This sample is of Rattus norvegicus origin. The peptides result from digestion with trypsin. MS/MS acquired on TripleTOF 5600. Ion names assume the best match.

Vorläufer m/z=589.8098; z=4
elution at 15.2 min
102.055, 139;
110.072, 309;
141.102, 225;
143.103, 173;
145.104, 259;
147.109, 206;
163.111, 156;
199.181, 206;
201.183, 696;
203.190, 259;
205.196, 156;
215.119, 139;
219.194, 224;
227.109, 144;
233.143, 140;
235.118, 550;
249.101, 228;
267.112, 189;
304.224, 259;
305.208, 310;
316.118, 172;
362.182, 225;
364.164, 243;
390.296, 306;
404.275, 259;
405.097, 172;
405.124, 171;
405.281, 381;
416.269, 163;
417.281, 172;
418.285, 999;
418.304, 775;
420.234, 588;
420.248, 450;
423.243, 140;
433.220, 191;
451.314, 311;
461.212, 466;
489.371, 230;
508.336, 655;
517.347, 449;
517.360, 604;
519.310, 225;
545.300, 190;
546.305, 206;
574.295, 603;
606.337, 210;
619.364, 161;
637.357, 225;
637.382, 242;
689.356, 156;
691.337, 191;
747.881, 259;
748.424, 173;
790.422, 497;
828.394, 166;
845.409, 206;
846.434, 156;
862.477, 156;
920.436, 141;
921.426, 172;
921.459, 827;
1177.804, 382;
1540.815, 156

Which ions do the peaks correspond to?
921.46 (b(5)) | 508.34 (y(2)) | 517.36 (b(2)) | 574.30 (internal PPHEL) | 461.21 (internal PPHE) | 451.31 (y(1)) | 305.21 (tag ion) | 110.07 (immonium H) | 390.30 (a(1)) | 747.88 (b(10)++) | 637.38 (y(3)) | 489.37 (a(2)) | 691.34 (b(9)++) | 748.42 (y(4)-NH3) | 619.36 (y(3)-H2O) | 862.48 (y(5)) | 920.44 (y(13)++) | 423.24 (y(5)-NH3++) | 102.06 (immonium E)

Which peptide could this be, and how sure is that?
1. (itraq8)-LVC(cam)EDPPHELPQEGK(itraq8) 0.99